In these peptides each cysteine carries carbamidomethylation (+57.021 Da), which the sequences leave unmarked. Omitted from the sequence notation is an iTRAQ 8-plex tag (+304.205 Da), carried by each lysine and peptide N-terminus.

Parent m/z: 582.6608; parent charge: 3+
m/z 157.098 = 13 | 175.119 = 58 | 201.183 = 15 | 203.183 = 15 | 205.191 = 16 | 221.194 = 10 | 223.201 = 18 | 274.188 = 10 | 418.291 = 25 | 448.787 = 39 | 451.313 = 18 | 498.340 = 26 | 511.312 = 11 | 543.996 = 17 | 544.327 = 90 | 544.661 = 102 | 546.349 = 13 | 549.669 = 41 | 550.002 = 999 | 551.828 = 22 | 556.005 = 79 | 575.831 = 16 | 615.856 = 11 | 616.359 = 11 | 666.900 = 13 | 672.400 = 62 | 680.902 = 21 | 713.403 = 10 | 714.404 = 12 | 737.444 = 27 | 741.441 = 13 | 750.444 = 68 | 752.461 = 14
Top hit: LQHS[+79.9663]LREPLLR [99%]
Bond coverage: 5 of 10; Measured neutral mass: 1744.961 Da; Stretches of unproven order: H3-S4, L5-E7, P8-L10
Labelled peaks: 175.119 is y1 | 418.291 is b1 | 448.787 is y7++ | 498.340 is y4 | 511.312 is b6-H3PO4++ | 546.349 is b2 | 550.002 is prec-H3PO4+++ | 551.828 is y9-H3PO4++ | 575.831 is b7-H3PO4++ | 615.856 is y10-H3PO4++ | 616.359 is y10-H3PO4++ isotope | 680.902 is b9-H3PO4++ | 737.444 is b10-H3PO4++

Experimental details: The sample originates from Phaeodactylum tricornutum. Recorded for this sample: material: cells; fraction: fraction 1. Measurements were performed with LTQ Orbitrap Velos as the instrument.